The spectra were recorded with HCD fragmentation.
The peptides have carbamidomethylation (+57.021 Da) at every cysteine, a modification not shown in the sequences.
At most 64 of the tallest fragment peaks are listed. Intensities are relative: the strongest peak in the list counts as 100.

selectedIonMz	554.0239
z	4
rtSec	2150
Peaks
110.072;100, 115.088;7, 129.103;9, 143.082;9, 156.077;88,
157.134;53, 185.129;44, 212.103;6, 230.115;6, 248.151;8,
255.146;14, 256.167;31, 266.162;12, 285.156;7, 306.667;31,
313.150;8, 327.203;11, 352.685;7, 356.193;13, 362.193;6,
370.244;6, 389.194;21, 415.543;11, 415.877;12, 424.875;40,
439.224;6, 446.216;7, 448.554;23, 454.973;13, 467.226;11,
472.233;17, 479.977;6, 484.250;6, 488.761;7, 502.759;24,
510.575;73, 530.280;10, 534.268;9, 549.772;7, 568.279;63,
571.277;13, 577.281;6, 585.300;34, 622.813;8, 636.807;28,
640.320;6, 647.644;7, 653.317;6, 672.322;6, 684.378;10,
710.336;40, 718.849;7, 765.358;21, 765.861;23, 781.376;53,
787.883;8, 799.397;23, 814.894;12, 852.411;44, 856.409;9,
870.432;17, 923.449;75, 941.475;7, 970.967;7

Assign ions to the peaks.
mz,ion
110.072,Imm-H
156.077,y1+
510.575,b13+++
568.279,b9++
424.875,b10+++
710.336,y13-NH3++
585.300,y5+
636.807,b10++
502.759,b8++
448.554,b11+++
765.861,b13++ isotope
799.397,y7+
765.358,b13++
389.194,b6++
870.432,y8+
472.233,b12+++
255.146,y2+
356.193,y3+
814.894,b14++
266.162,b2+
467.226,y4-NH3+
856.409,b15-H2O++
143.082,internal AA
248.151,b2-H2O+
970.967,b17-H2O++
549.772,prec-NH3++++
718.849,y13++
115.088,internal AA-CO
446.216,b7++
941.475,y9+
212.103,internal NP
653.317,y12-NH3++
577.281,b15+++
230.115,internal TQ
484.250,y4+
362.193,b3-H2O+
640.320,b5+
672.322,b11++

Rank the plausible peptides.
HKNPYHNLMHAADVTQTVH
Confidence: 99%

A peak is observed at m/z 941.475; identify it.
m/z 941.475 corresponds to y9+, i.e. the last 9 residues (AADVTQTVH), charge 1+.

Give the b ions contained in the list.
b2, b5, b6, b7, b8, b9, b10, b11, b12, b13, b14 and b15.